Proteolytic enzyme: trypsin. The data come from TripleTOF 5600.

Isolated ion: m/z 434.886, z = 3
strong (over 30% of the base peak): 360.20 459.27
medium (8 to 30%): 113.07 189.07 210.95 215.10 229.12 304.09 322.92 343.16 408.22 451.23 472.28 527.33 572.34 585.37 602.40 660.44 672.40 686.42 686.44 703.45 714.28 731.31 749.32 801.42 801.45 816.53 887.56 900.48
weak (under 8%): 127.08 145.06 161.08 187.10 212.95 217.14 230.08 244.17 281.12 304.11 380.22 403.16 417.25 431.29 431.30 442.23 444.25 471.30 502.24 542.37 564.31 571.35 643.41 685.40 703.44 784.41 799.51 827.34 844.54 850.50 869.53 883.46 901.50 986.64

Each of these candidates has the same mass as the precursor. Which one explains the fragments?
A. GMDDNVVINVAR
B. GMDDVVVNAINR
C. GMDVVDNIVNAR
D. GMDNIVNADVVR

GMDVVDNIVNAR, candidate C. Tally of matched b and y ions: 5 for A, 2 for B, 10 for C and 2 for D.

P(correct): 99%
Ion assignments:
y_4: 459.27
y_3: 360.20
y_7: 801.42
b_7: 731.31
b_3: 304.09
y_5: 572.34
b_7-17: 714.28
y_3-17: 343.16
b_2: 189.07
y_8: 900.48
b_5: 502.24
y_8-17(2+): 442.23
y_8-17: 883.46
b_8-17: 827.34
b_4: 403.16